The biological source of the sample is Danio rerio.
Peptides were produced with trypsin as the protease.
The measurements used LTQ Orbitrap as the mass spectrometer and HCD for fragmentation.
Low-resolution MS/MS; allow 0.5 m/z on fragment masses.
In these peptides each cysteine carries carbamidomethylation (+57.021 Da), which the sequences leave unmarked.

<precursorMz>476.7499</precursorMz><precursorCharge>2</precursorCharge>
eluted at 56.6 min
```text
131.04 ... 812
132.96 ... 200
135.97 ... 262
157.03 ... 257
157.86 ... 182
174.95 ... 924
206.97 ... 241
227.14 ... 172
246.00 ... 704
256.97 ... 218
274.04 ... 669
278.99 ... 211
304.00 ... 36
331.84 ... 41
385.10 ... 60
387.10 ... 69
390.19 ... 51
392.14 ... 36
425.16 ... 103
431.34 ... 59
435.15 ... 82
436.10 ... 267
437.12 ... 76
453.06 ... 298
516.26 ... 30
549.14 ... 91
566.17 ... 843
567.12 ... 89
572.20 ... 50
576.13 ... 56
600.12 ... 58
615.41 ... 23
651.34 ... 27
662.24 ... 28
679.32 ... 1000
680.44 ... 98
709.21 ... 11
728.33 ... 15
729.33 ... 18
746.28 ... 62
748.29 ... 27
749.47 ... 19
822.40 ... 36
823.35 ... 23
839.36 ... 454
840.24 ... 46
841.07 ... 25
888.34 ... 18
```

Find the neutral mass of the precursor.
In daltons, 951.485, from (m/z − 1.00728) × 2.

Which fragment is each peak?
y1 174.95; y3 387.10; y4 516.26; y5 679.32; b4 437.12; b5 566.17; y1-H2O 157.03; b5-NH3 549.14; a3 246.00; a6 651.34; b3 or y2 274.04; immonium Y 135.97; b5 iso1 567.12; y5 iso1 680.44

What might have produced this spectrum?
AAMYELVR
ID confidence: strong, 95%

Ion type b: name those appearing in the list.
b4 and b5.

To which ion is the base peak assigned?
What appears at m/z 679.32 is y5, namely the last 5 residues (YELVR), charge 1+.

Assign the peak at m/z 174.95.
You are looking at y1 at m/z 174.95, which corresponds to the last residue (R), charge 1+.

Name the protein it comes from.
H(+)-transporting two-sector ATPase (atp6v1ab, E7FCD8), residues 37 to 44 (not unique: other genes encoding it, 1).